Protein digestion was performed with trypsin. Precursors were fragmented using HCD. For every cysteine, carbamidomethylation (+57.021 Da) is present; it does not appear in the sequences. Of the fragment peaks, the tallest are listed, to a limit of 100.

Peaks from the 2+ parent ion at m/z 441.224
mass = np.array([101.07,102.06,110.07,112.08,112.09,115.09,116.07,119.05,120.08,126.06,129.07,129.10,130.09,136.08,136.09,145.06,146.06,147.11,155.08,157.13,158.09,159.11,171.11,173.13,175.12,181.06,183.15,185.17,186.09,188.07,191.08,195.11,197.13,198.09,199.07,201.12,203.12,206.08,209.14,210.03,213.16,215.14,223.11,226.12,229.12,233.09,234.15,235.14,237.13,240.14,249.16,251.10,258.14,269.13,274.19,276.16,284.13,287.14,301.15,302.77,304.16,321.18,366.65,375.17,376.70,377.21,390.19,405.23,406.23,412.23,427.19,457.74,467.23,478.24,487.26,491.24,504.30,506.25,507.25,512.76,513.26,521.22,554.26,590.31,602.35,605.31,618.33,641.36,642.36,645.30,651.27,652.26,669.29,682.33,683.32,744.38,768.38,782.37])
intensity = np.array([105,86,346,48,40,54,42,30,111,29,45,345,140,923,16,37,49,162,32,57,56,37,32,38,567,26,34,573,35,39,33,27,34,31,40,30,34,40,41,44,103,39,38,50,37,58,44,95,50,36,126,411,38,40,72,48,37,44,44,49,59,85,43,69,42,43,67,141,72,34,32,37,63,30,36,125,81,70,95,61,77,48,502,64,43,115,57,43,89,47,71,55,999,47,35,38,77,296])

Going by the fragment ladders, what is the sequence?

The precursor is at m/z 441.224, its charge is 2+, and its neutral mass is 880.433 Da.

For the y series, read from the C-terminus and start from water plus a proton (19.018):
y1 175.12: +156.10 = R
y2 304.16: +129.04 = E
y3 467.23: +163.07 = Y
y4 554.26: +87.03 = S
y5 669.29: +115.03 = D
y6 782.37: +113.08 = L/I
What remains between the final y ion and the whole peptide (MH+)? 99.07 = V

The matching peptide is VLDSYER; 880.429 Da is its calculated mass. The steps do not tell L from I, so the letters chosen there are not shown by the ladders.

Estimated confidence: near certain
Matched peaks: 102.06 [Imm-E], 112.09 [Imm-R-NH3], 136.08 [Imm-Y], 158.09 [y1-NH3], 175.12 [y1], 185.17 [a2], 201.12 [internal LD-CO], 213.16 [b2], 223.11 [internal SY-CO], 229.12 [internal LD], 233.09 [internal SY-H2O], 251.10 [internal SY], 287.14 [y2-NH3], 304.16 [y2], 467.23 [y3], 554.26 [y4], 651.27 [y5-H2O], 652.26 [y5-NH3], 669.29 [y5], 782.37 [y6]